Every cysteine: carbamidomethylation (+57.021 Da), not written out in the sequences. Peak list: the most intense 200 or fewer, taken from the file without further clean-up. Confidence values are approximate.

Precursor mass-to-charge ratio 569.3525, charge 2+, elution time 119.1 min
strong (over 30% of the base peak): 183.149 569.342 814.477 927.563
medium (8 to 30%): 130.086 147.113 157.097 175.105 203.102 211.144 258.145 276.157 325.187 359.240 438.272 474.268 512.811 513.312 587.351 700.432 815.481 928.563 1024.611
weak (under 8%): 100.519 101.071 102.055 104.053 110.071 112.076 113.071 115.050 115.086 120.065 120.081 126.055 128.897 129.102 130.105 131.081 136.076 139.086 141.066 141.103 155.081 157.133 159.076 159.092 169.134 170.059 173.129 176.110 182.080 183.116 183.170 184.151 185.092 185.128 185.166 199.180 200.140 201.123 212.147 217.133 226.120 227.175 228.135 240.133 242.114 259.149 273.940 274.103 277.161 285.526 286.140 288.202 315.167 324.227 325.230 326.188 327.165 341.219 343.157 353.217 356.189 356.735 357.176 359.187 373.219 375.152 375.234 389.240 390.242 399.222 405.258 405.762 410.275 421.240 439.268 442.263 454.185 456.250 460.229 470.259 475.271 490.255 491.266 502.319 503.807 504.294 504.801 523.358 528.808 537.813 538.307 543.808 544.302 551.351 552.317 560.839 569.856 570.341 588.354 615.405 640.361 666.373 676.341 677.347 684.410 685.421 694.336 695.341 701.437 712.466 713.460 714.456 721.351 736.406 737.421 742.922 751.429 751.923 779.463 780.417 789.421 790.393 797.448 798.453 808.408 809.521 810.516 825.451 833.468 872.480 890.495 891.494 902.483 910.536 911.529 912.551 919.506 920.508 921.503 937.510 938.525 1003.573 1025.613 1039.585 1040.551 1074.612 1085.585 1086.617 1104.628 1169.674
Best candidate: LPLNLLDALR [almost certain, 99%]
Modifications: none
Formula: C52H92N14O14
Theoretical neutral mass: 1136.6917 Da
Cleavages seen: 8 of 9
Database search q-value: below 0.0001
Precursor neutral mass: 1136.690 Da
Residues the ladder does not order: L9-R10
Marked peaks: y2 at 288.202 | y3 at 359.240 | y4 at 474.268 | y5 at 587.351 | y6 at 700.432 | y7 at 814.477 | y8 at 927.563 | y9 at 1024.611 | y9++ at 512.811 | b2 at 211.144 | b3 at 324.227 | b4 at 438.272 | b5 at 551.351 | b7 at 779.463 | y4-H2O at 456.250 | y7-NH3 at 797.448 | y8-NH3 at 910.536 | y9-H2O++ at 503.807 | y9-NH3++ at 504.294 | b4-NH3 at 421.240 | b8-NH3 at 833.468 | a2 at 183.149 | a4 at 410.275 | a5 at 523.358 | parent-NH3++ at 560.839 | int. AL-CO at 157.133 | int. AL at 185.128 | int. LL-CO at 199.180 | int. LN-CO at 200.140 | int. LL at 227.175 | int. LN at 228.135 | int. PLN at 325.187 | int. LNL at 341.219 | a2 iso1 at 184.151 | b2 iso1 at 212.147 | b3 iso1 at 325.230 | int. PLN iso1 at 326.188 | y4 iso1 at 475.271 | y9-NH3++ iso1 at 504.801 | y9++ iso1 at 513.312 | y5 iso1 at 588.354 | y6 iso1 at 701.437 | y7-NH3 iso1 at 798.453 | y7 iso1 at 815.481 | y8 iso1 at 928.563 | y9 iso1 at 1025.613

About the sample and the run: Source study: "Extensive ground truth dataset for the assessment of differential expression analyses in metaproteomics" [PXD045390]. The proteins underwent trypsin digestion. The measurements used Orbitrap Exploris 480 as the mass spectrometer and HCD for fragmentation.